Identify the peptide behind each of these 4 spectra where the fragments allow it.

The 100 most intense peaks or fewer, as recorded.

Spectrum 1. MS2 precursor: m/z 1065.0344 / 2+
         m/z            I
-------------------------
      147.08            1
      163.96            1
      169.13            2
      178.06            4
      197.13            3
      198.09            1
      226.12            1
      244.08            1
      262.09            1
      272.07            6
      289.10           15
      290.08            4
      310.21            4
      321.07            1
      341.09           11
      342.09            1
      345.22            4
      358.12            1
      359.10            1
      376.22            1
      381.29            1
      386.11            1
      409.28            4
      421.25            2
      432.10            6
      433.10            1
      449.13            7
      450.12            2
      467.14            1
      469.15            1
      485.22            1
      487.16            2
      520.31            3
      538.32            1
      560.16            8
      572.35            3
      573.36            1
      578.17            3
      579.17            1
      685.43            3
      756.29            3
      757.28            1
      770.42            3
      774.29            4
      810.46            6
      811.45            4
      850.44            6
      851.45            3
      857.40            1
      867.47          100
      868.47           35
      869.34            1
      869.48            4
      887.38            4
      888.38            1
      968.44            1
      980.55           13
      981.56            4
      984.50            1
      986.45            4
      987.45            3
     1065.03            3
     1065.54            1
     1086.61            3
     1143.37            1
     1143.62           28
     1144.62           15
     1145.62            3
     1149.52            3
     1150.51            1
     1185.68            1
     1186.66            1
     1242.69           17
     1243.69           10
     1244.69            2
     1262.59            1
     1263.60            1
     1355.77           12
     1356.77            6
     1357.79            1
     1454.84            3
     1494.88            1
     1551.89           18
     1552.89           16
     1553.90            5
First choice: EC(cam)C(cam)QPVLVYIPPQAE(cam)LR
Estimated probability: 45%
Ion assignments:
169.13  PV-CO internal
197.13  PV internal
226.12  QP internal
262.09  a2+
272.07  b2-H2O+
289.10  C(cam)Q internal
290.08  b2+
310.21  PVL internal
321.07  C(cam)C(cam) internal
376.22  LVY internal
409.28  PVLV internal
432.10  b3-H2O+
433.10  b3-H2O+ M+1
449.13  C(cam)C(cam)Q internal
450.12  b3+
485.22  C(cam)QPV internal
560.16  b4-H2O+
572.35  PVLVY internal
578.17  b4+
685.43  PVLVYI internal
756.29  b6-H2O+
770.42  y6+
774.29  b6+
850.44  y7-NH3+
851.45  y7-NH3+ M+1
867.47  y7+
868.47  y7+ M+1
869.48  y7+ M+2
887.38  b7+
888.38  b7+ M+1
968.44  b8-H2O+
980.55  y8+
981.56  y8+ M+1
986.45  b8+
987.45  b8+ M+1
1065.03  parent++
1065.54  parent++ M+1
1143.62  y9+
1144.62  y9+ M+1
1145.62  y9+ M+2
1149.52  b9+
1150.51  b9+ M+1
1242.69  y10+
1243.69  y10+ M+1
1244.69  y10+ M+2
1262.59  b10+
1355.77  y11+
1356.77  y11+ M+1
1454.84  y12+
1551.89  y13+
1552.89  y13+ M+1
1553.90  y13+ M+2

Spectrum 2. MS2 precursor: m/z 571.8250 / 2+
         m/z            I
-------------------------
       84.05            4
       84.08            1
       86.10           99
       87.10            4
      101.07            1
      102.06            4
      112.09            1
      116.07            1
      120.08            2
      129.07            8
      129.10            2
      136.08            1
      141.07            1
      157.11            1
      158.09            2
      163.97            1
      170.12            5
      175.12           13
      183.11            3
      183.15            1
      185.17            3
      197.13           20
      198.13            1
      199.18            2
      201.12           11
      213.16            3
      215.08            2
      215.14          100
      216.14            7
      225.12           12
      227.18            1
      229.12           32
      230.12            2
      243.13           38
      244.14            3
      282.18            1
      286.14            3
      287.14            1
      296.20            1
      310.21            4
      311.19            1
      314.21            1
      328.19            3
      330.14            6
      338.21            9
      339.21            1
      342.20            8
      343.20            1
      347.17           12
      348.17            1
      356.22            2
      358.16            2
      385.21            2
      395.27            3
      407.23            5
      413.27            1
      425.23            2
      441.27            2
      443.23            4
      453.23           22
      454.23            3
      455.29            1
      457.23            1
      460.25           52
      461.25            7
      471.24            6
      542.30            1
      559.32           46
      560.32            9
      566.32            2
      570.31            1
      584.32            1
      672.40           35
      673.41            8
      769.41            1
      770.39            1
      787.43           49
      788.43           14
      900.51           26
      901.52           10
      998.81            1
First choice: EIIDLVLD(cam)R
Estimated probability: 90%
Mods: carbamidomethylation on D8; Mass error: +1.0 ppm; Intensity explained: 91%; Backbone bonds with an ion: 7 of 8; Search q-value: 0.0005
Ion assignments:
84.05  imm(E-H2O)
86.10  imm(L/I)
87.10  imm(L/I) M+1
102.06  a1+
112.09  imm(R-NH3)
157.11  y1-H2O+
158.09  y1-NH3+
175.12  y1+
185.17  LV-CO internal
199.18  II-CO internal
201.12  ID-CO internal
213.16  LV internal
215.14  a2+
216.14  a2+ M+1
225.12  b2-H2O+
227.18  II internal
229.12  ID internal
230.12  ID internal M+1
243.13  b2+
244.14  b2+ M+1
286.14  LD(cam) internal
328.19  DLV internal
330.14  y2-NH3+
338.21  b3-H2O+
339.21  b3-H2O+ M+1
342.20  IID internal
343.20  IID internal M+1
347.17  y2+
348.17  y2+ M+1
356.22  b3+
385.21  y6-H2O++
441.27  IDLV internal
443.23  y3-NH3+
453.23  b4-H2O+
454.23  b4-H2O+ M+1
455.29  IIDL internal
460.25  y3+
461.25  y3+ M+1
471.24  b4+
542.30  y4-NH3+
559.32  y4+
560.32  y4+ M+1
566.32  b5-H2O+
584.32  b5+
672.40  y5+
673.41  y5+ M+1
787.43  y6+
788.43  y6+ M+1
900.51  y7+
901.52  y7+ M+1

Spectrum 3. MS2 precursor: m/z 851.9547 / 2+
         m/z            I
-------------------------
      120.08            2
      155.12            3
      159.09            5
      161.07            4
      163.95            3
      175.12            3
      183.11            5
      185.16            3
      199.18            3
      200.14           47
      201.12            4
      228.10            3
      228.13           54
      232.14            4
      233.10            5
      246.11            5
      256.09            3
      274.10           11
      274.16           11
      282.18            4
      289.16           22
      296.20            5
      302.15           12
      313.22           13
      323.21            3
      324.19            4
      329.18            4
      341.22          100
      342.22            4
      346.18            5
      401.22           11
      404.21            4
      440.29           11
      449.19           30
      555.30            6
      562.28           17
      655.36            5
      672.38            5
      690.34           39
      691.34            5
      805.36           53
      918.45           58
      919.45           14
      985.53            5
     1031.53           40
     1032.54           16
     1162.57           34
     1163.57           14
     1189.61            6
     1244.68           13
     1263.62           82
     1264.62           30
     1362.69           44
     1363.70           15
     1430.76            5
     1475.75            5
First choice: no peptide assigned

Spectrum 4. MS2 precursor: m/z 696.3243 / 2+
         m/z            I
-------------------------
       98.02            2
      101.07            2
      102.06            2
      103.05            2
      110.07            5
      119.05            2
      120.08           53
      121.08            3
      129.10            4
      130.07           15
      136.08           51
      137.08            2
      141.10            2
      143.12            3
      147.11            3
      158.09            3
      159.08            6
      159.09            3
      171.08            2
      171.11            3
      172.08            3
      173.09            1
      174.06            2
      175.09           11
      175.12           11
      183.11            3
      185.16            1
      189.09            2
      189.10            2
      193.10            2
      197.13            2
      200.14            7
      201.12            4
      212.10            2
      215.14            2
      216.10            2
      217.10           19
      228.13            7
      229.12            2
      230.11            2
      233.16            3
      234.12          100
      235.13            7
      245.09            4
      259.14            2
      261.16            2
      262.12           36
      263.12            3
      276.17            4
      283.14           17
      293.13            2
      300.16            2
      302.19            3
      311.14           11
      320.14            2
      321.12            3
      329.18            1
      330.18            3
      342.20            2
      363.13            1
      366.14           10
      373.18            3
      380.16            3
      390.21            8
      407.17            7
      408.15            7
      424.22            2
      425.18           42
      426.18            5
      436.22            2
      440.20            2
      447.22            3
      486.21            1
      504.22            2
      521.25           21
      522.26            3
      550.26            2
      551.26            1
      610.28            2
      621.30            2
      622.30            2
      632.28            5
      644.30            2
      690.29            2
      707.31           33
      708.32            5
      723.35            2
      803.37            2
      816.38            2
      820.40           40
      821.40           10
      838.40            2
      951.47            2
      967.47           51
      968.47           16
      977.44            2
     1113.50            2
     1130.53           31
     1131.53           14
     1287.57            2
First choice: NFYFLE(cam)MNTR
Estimated probability: 75%
Ion assignments:
120.08  imm(F)
121.08  imm(F) M+1
136.08  imm(Y)
137.08  imm(Y) M+1
158.09  y1-NH3+
175.12  y1+
216.10  NT internal
233.16  FL-CO internal
234.12  a2+
235.13  a2+ M+1
245.09  b2-NH3+
259.14  y2-NH3+
261.16  FL internal
262.12  b2+
263.12  b2+ M+1
276.17  y2+
283.14  FY-CO internal
300.16  LE(cam) internal
311.14  FY internal
373.18  y3-NH3+
390.21  y3+
407.17  b3-H2O+
408.15  b3-NH3+
424.22  YFL internal
425.18  b3+
426.18  b3+ M+1
447.22  FLE(cam) internal
504.22  y4-NH3+
521.25  y4+
522.26  y4+ M+1
690.29  y5-NH3+
707.31  y5+
708.32  y5+ M+1
803.37  y6-NH3+
820.40  y6+
821.40  y6+ M+1
967.47  y7+
968.47  y7+ M+1
1113.50  y8-NH3+
1130.53  y8+
1131.53  y8+ M+1

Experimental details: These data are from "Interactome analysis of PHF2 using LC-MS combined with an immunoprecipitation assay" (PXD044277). The sample derives from Homo sapiens. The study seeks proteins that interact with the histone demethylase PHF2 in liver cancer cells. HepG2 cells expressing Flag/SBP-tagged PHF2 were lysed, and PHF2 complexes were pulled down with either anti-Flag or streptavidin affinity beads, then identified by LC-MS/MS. The sample: strain: HepG2; material: cells; genotype: overexpression of Flag/SBP-tagged PHF2; extract: streptavidin affinity pull-down; treatment: bait: Flag/SBP-PHF2. For digestion, trypsin was used. Spectra were recorded on Q Exactive using HCD fragmentation.